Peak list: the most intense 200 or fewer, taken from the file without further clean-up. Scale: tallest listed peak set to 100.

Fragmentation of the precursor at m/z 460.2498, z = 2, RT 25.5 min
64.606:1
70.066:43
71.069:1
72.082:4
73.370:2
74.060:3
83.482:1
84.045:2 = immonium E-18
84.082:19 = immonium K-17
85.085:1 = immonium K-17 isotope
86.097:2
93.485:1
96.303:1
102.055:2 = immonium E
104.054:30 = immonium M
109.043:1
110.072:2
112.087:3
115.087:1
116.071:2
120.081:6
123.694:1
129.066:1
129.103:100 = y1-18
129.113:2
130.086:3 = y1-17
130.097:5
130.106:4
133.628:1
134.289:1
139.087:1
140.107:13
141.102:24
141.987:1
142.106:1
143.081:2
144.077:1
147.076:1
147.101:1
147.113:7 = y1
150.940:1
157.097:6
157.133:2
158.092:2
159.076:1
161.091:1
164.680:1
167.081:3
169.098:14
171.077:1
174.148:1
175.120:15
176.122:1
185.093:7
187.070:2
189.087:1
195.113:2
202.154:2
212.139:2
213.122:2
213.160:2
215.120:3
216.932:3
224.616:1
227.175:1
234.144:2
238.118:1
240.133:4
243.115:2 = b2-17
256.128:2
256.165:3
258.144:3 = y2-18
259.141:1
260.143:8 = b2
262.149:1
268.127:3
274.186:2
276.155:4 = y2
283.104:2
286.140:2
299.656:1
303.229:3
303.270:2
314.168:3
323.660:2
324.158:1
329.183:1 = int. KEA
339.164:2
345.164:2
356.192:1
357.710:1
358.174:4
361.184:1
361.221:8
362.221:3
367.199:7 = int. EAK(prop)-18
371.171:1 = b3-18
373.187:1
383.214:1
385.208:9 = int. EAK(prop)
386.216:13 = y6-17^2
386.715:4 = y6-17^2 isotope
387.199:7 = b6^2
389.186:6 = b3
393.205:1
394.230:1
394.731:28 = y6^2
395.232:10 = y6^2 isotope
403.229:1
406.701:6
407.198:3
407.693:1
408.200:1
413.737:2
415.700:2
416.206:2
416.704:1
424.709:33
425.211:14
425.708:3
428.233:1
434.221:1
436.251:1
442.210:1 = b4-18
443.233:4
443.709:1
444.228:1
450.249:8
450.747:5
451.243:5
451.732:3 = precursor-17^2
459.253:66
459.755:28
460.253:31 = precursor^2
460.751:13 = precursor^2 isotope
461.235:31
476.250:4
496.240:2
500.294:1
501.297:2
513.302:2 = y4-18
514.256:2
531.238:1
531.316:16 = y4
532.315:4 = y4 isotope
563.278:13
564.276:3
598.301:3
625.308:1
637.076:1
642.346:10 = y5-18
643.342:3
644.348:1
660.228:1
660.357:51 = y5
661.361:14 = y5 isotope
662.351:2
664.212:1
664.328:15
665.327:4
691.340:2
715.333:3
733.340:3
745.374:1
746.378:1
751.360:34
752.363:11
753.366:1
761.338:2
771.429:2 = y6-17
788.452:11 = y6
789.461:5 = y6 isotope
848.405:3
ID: MKEAK(prop)EK
Conf.: 85%
Modifications: propionylation on K5
Molecular formula: C39H70N10O13S
Calculated monoisotopic mass: 918.4845 Da
Organism: Homo sapiens

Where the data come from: Taxonomy: Homo sapiens. The sample: strain: U2OS; material: cells (histone gel bands from total extract). Protein cleavage by trypsin. Spectra from Q Exactive HF, fragmentation method HCD.